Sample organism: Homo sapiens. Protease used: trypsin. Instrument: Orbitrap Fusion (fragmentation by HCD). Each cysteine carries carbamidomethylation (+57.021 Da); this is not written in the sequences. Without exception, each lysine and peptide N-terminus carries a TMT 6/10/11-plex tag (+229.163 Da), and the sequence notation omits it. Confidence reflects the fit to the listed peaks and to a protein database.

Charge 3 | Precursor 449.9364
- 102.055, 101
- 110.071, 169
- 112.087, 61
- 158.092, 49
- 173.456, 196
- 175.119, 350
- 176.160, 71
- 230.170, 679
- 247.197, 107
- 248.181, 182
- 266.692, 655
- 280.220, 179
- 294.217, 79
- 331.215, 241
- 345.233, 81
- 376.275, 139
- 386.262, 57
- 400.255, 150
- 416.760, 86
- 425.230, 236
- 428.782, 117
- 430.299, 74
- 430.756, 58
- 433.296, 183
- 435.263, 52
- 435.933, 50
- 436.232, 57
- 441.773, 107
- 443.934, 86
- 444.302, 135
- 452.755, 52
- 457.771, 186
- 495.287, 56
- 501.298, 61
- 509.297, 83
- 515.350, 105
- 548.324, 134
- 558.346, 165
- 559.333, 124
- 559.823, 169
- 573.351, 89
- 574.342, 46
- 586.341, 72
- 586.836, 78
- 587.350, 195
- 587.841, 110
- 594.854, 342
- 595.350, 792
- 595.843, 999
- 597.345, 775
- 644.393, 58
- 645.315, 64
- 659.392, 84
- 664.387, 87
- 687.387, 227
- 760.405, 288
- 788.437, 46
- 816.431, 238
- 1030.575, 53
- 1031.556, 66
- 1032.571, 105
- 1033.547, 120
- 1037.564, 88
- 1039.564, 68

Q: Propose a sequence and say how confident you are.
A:
1. TLNEEKR (confident, 99%)

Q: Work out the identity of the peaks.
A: E immonium 102.055, R-NH3 immonium 112.087, y1-NH3 158.092, y1 175.119, intact tag 230.170, y2(2+) 266.692, b1 331.215, parent-H2O(3+) 443.934, b2 444.302, y5(2+) 452.755, y6(2+) 509.297, y2-NH3 515.350, b3 558.346, b6(2+) 587.350, y3-NH3 644.393, a4 659.392, b4 687.387, a5 788.437, b5 816.431

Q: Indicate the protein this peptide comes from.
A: Nucleobindin-2 (NUCB2, P80303), residues 194 to 200.

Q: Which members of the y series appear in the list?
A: y1, y2, y5 and y6.

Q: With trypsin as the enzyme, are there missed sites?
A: The sequence shows 1: after K6.